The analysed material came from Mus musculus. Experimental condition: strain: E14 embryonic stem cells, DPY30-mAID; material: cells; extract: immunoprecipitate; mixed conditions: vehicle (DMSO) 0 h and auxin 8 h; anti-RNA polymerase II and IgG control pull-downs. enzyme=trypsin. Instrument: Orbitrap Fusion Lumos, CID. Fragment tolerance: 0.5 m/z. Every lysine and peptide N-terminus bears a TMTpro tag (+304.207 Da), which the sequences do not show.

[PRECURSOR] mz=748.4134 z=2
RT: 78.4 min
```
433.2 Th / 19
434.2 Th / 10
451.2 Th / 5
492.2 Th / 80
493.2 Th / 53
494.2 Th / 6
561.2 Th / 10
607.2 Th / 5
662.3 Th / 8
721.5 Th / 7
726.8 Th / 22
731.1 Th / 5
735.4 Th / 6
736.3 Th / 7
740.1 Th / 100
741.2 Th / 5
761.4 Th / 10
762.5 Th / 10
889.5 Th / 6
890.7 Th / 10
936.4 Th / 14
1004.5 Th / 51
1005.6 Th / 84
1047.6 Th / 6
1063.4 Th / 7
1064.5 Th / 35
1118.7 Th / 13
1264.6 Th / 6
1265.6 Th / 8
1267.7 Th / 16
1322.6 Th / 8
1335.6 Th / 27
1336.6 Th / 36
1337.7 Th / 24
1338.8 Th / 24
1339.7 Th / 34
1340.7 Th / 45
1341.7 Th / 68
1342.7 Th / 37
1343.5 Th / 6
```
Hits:
#1 QQTVQDLFGR | confident
Modified residues: only the fixed ones
Theoretical neutral mass: 1494.8115 Da
Share of listed intensity explained: 22%
Source protein: Stress-70 protein, mitochondrial (Hspa9, P38647)
Protein positions: 396-405
Observed mass: 1494.812 Da
Residues the ladder does not order: L7-F8, G9-R10
Fragment annotation:
```
433.2 Th / 19 b1
434.2 Th / 10 n/a
451.2 Th / 5 n/a
492.2 Th / 80 y4
493.2 Th / 53 n/a
494.2 Th / 6 n/a
561.2 Th / 10 b2
607.2 Th / 5 y5
662.3 Th / 8 b3
721.5 Th / 7 n/a
726.8 Th / 22 n/a
731.1 Th / 5 n/a
735.4 Th / 6 y6
736.3 Th / 7 n/a
740.1 Th / 100 n/a
741.2 Th / 5 n/a
761.4 Th / 10 b4
762.5 Th / 10 n/a
889.5 Th / 6 b5
890.7 Th / 10 n/a
936.4 Th / 14 n/a
1004.5 Th / 51 b6
1005.6 Th / 84 n/a
1047.6 Th / 6 n/a
1063.4 Th / 7 y9
1064.5 Th / 35 n/a
1118.7 Th / 13 n/a
1264.6 Th / 6 b8
1265.6 Th / 8 n/a
1267.7 Th / 16 n/a
1322.6 Th / 8 n/a
1335.6 Th / 27 n/a
1336.6 Th / 36 n/a
1337.7 Th / 24 n/a
1338.8 Th / 24 n/a
1339.7 Th / 34 n/a
1340.7 Th / 45 n/a
1341.7 Th / 68 n/a
1342.7 Th / 37 n/a
1343.5 Th / 6 n/a
```